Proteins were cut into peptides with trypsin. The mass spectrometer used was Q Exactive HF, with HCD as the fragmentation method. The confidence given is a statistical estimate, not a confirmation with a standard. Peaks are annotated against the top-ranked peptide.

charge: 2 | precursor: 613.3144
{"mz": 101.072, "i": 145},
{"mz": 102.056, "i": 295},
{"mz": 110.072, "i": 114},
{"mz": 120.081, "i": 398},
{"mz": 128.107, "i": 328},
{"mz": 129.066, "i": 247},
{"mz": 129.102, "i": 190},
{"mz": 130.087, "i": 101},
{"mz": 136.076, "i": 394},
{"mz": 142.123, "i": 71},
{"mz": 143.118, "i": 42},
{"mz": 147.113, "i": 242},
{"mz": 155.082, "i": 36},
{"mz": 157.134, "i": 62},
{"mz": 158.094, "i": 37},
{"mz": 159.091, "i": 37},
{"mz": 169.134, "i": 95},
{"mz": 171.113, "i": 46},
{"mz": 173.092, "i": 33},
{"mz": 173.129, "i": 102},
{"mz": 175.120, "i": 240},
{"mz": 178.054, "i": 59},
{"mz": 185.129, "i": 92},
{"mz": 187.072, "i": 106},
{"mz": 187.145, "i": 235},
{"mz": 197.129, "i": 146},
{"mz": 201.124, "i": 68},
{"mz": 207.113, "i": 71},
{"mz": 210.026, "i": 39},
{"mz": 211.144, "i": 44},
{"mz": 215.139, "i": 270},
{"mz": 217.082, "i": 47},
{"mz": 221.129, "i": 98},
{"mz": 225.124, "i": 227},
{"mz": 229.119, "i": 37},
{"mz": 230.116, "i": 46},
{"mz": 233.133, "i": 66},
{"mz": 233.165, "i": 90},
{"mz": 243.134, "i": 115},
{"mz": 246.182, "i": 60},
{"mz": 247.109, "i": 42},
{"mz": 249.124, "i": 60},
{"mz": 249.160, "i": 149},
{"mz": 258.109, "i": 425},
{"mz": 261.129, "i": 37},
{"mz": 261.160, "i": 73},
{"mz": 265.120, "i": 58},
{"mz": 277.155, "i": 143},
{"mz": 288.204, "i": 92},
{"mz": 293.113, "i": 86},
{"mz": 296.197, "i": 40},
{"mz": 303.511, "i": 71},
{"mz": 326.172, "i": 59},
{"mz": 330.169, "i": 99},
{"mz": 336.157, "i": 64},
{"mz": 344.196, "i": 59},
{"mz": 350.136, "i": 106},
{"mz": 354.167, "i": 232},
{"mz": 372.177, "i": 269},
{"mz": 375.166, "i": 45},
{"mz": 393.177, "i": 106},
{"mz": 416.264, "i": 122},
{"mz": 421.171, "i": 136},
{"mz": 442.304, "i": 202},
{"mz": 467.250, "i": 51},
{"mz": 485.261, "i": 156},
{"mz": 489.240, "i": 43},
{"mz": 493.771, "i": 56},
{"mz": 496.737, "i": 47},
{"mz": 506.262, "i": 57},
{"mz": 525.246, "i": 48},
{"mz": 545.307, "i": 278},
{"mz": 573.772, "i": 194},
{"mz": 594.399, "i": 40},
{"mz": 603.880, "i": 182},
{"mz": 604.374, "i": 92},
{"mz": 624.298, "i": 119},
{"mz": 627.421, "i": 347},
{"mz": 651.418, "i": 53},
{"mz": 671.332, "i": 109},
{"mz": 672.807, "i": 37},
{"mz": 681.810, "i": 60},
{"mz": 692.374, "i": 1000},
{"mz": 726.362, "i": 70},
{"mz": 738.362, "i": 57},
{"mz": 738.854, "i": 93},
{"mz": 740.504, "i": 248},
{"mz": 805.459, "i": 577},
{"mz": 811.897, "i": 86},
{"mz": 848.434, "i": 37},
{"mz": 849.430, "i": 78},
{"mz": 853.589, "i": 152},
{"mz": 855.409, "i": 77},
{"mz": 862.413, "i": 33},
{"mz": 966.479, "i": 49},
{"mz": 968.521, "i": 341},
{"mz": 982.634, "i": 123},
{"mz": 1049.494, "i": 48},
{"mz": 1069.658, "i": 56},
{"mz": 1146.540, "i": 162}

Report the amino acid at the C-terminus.
It is arginine (R).

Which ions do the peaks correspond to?
101.072: a2, 102.056: Imm-E, 120.081: Imm-F, 129.066: b2, 136.076: Imm-Y, 158.094: y1-NH3, 175.120: y1, 230.116: a3, 258.109: b3, 288.204: y2, 350.136: internal-GEY, 393.177: a4, 416.264: y3, 421.171: b4, 545.307: y4, 692.374: y5, 805.459: y6, 968.521: y7

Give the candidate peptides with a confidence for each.
AGEYLFEQIR, probability 0.99
Probably co-isolated: ITFLDTPGHEAFTTMR/3 at m/z 612.97, with 215.139: b2, 726.362: y6, 855.409: y7, 1049.494: y9, 1146.540: y10